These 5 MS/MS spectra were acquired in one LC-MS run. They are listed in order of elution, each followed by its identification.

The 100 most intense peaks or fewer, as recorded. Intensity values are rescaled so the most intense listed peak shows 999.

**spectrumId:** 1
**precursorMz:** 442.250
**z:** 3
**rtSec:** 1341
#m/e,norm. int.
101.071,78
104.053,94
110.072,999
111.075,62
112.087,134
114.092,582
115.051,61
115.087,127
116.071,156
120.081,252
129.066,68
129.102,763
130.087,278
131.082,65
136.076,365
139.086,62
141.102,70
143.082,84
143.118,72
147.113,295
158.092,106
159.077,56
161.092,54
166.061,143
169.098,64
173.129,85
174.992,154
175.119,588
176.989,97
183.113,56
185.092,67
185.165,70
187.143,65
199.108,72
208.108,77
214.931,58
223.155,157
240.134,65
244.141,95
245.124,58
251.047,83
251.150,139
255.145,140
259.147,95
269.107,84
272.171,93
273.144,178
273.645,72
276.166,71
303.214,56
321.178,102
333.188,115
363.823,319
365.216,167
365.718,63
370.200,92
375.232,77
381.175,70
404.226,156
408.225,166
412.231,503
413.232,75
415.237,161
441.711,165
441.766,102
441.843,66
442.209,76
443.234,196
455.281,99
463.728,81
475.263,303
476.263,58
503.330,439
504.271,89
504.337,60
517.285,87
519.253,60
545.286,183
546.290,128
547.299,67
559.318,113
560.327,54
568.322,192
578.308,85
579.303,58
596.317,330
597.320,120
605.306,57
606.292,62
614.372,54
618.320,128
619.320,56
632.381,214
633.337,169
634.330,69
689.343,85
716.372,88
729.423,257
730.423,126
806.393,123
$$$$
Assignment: SRPAPSPESIKR (very high)
Species: Homo sapiens
Assignments: 112.087 = imm(R-17), 158.092 = y1-17, 175.119 = y1, 244.141 = b2, 255.145 = b5^2+, 303.214 = y2, 365.216 = y6^2+, 365.718 = y6^2+ iso1, 412.231 = b4, 413.232 = b4 iso1, 503.330 = y4, 504.337 = y4 iso1, 568.322 = a6, 578.308 = b6-18, 596.317 = b6, 597.320 = b6 iso1, 729.423 = y6, 730.423 = y6 iso1

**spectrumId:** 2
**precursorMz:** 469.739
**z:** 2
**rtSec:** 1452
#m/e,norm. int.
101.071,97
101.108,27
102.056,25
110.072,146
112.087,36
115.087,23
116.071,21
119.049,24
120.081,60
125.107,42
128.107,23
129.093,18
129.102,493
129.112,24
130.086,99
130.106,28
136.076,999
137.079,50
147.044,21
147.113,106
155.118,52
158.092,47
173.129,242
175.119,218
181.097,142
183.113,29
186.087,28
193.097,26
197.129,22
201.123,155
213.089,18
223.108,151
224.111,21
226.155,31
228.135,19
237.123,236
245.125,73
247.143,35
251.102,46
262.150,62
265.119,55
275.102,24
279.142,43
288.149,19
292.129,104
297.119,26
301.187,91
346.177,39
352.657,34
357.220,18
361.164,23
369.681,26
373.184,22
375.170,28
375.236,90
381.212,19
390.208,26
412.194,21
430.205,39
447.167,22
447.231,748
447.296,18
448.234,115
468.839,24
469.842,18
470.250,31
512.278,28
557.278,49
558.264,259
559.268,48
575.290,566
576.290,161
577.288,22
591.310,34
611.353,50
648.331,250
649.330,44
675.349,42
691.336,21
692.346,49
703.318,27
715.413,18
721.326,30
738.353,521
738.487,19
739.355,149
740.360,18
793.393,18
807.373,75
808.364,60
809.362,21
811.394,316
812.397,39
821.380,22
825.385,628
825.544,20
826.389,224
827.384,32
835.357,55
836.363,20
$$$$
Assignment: LSYQGQSR (very high)
Species: Homo sapiens
Assignments: 101.071 = imm(Q), 112.087 = imm(R-17), 129.112 = imm(R), 136.076 = imm(Y), 137.079 = imm(Y) iso1, 158.092 = y1-17, 173.129 = a2, 175.119 = y1, 183.113 = b2-18, 186.087 = internal QG, 201.123 = b2, 223.108 = internal SY-28, 224.111 = internal SY-28 iso1, 245.125 = y2-17, 251.102 = internal SY, 262.150 = y2, 279.142 = y5-18^2+, 288.149 = y5^2+, 292.129 = internal YQ, 346.177 = b3-18, 361.164 = y6-17^2+, 369.681 = y6^2+, 373.184 = y3-17, 390.208 = y3, 430.205 = y4-17, 447.231 = y4, 448.234 = y4 iso1, 557.278 = y5-18, 558.264 = y5-17, 559.268 = y5-17 iso1, 575.290 = y5, 576.290 = y5 iso1, 577.288 = y5 iso2, 721.326 = y6-17, 738.353 = y6, 739.355 = y6 iso1, 740.360 = y6 iso2, 807.373 = y7-18, 808.364 = y7-17, 809.362 = y7-17 iso1, 825.385 = y7, 826.389 = y7 iso1
Probably mixed in: KYGTDLSR, 2+, precursor 470.25. Ions: 375.236 = y3, 591.310 = y5, 648.331 = y6, 811.394 = y7

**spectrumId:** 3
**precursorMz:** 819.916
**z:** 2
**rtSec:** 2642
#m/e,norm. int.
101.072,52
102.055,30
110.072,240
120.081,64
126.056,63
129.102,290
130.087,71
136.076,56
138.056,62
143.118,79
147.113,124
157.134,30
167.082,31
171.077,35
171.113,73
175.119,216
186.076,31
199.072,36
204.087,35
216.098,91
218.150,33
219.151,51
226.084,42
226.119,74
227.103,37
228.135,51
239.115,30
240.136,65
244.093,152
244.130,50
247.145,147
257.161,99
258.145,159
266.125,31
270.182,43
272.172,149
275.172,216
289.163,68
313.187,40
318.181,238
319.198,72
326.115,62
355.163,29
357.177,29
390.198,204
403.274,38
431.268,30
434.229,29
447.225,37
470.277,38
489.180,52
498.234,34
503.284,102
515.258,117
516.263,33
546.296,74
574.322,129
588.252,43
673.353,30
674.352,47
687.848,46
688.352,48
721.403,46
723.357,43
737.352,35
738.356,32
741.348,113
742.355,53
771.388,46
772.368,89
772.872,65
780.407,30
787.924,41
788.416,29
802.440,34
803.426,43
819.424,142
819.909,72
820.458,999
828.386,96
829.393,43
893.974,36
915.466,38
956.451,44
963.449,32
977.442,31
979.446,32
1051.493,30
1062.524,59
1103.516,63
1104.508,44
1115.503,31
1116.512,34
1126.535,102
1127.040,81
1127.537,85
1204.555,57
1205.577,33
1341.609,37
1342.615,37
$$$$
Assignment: GLVDKFNQGM[Oxidation]VDTAK (high)
Species: Homo sapiens
Assignments: 101.072 = imm(Q), 120.081 = imm(F), 129.102 = y1-18, 130.087 = y1-17, 143.118 = a2, 147.113 = y1, 171.113 = b2, 218.150 = y2, 270.182 = b3, 319.198 = y3, 434.229 = y4, 673.353 = y7-64, 737.352 = y7, 738.356 = y7 iso1, 819.909 = p^2+, 979.446 = y9, 1062.524 = y10-64, 1126.535 = y10, 1127.537 = y10 iso1

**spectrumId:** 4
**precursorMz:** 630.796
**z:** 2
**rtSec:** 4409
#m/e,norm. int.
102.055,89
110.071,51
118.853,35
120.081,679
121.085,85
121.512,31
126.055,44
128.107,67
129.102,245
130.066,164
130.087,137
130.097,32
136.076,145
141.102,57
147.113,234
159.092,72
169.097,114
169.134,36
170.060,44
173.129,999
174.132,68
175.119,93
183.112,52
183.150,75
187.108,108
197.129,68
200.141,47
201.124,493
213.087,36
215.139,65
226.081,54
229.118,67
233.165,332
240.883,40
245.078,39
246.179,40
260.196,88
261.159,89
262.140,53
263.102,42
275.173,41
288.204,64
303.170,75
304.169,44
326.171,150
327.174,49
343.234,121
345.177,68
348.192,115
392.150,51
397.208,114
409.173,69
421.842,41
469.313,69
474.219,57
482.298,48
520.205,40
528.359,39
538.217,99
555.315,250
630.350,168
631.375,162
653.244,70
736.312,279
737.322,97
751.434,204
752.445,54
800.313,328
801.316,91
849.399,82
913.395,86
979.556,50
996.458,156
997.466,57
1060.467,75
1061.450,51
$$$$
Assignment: SIFIFDEM[Oxidation]DK (high) / SLFLFDEM[Oxidation]DK (very low)
Assignments under the best match: 102.055 = imm(E), 120.081 = imm(F), 121.085 = imm(F) iso1, 129.102 = y1-18, 130.087 = y1-17, 147.113 = y1, 173.129 = a2, 174.132 = a2 iso1, 183.112 = b2-18, 201.124 = b2, 233.165 = internal IF-28, 245.078 = internal DE, 261.159 = internal IF, 262.140 = y2, 263.102 = internal FD, 345.177 = y3-64, 348.192 = b3, 392.150 = y3-17, 409.173 = y3, 474.219 = y4-64, 520.205 = y4-18, 538.217 = y4, 653.244 = y5, 736.312 = y6-64, 737.322 = y6-64 iso1, 800.313 = y6, 801.316 = y6 iso1, 849.399 = y7-64, 913.395 = y7, 1060.467 = y8

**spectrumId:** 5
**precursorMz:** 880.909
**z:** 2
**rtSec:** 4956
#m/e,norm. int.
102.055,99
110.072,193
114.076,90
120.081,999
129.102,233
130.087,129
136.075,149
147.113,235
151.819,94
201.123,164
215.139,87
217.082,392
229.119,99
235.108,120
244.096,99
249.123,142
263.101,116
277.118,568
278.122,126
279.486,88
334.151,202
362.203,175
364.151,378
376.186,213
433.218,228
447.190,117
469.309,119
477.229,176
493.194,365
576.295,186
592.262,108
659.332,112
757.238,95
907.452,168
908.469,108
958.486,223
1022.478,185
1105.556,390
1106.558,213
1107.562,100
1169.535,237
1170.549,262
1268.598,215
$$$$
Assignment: TDFEVFDALM[Oxidation]VDSQK (very high)
Species: Homo sapiens
Assignments: 102.055 = imm(E), 120.081 = imm(F), 129.102 = y1-18, 130.087 = y1-17, 147.113 = y1, 201.123 = internal EV-28, 217.082 = b2, 229.119 = internal EV, 235.108 = internal DF-28, 249.123 = internal FE-28, 263.101 = internal DF, 277.118 = internal FE, 278.122 = internal FE iso1, 362.203 = y3, 364.151 = b3, 376.186 = internal FEV, 447.190 = internal DALM[Oxidation], 477.229 = y4, 493.194 = b4, 576.295 = y5, 592.262 = b5, 659.332 = y6-64, 907.452 = y8, 958.486 = y9-64, 1022.478 = y9, 1105.556 = y10-64, 1106.558 = y10-64 iso1, 1107.562 = y10-64 iso2, 1169.535 = y10, 1268.598 = y11

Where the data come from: The material is from Homo sapiens. Experimental condition: strain: VCaP; material: prostate cancer cell line. Protein cleavage by trypsin. Data were collected with HCD fragmentation on Q Exactive Plus.